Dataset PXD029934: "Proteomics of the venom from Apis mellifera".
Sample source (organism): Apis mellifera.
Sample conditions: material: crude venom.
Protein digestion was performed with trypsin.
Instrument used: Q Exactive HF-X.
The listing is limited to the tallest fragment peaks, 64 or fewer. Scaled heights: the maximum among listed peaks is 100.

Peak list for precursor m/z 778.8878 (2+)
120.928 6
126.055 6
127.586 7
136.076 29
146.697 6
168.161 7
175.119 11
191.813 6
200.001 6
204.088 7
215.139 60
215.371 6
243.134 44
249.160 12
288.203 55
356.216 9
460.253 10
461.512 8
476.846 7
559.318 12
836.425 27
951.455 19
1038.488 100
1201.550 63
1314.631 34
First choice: EILYSDNYVGDIR (confidence 99%)
Formula: C69H105N17O24; Calculated monoisotopic mass: 1555.7518 Da; Precursor mass error: +5.9 ppm; Bond coverage: 9 of 12; Precursor neutral mass: 1555.761 Da
Interpreted peaks:
y1 175.119
y2 288.203
y4 460.253
y5 559.318
y7 836.425
y8 951.455
y9 1038.488
y10 1201.550
y11 1314.631
b2 243.134
b3 356.216
a2 215.139
imm. Y 136.076